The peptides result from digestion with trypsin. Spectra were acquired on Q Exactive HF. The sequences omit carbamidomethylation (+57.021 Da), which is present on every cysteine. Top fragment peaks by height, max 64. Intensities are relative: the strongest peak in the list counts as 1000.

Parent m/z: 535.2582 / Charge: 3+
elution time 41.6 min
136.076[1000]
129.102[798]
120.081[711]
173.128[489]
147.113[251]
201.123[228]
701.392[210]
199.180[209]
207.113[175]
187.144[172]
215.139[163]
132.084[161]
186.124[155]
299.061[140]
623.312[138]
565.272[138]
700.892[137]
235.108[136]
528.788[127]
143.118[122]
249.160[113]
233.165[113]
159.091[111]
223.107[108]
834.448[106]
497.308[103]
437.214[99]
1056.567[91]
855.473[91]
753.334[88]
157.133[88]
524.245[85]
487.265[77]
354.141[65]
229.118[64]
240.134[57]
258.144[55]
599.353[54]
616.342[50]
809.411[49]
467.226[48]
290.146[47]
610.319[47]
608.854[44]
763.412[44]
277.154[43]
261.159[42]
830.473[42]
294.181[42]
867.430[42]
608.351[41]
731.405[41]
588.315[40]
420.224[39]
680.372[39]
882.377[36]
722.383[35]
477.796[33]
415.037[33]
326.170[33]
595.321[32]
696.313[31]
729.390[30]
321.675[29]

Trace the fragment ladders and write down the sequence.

In neutral form, the 3+ precursor at m/z 535.2582 has a mass of 1602.753 Da.

The y-ion series, read from the C-terminus, with a start of 19.018 (water plus a proton):
y2 290.146: +271.128 = a gap, perhaps D + R
y3 437.214: +147.068 = F
y4 565.272: +128.058 = Q
y5 696.313: +131.041 = M
y6 753.334: +57.021 = G
y7 882.377: +129.043 = E
Between the last y ion and the whole peptide (MH+): 721.38 = a gap that this step does not resolve

b ions in order from the N-terminus, measured from a proton (1.007):
b? 354.141: +353.134 = a gap that this step does not resolve
b? 467.226: +113.085 = L/I
b? 524.245: +57.019 = G
b? 623.312: +99.067 = V
b? 722.383: +99.071 = V

Combined: <gap 353.134>LGVVEGMQF<gap 271.128>. These steps give only the mass of each gap. Each L may be isoleucine.

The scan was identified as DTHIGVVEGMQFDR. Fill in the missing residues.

353.134 Da is DTH, whose residues add up to 353.134.
271.128 Da is DR, whose residues add up to 271.128.
Total: 1602.746 Da calculated, 1602.753 Da from the precursor.

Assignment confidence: 99%
Fragment ions: {"Imm-F": 120.081, "b6": 623.312, "y4": 565.272, "y3": 437.214, "y6": 753.334, "b5": 524.245, "b3": 354.141, "b4": 467.226, "y2": 290.146, "y7": 882.377, "b7": 722.383, "a6": 595.321, "y5": 696.313}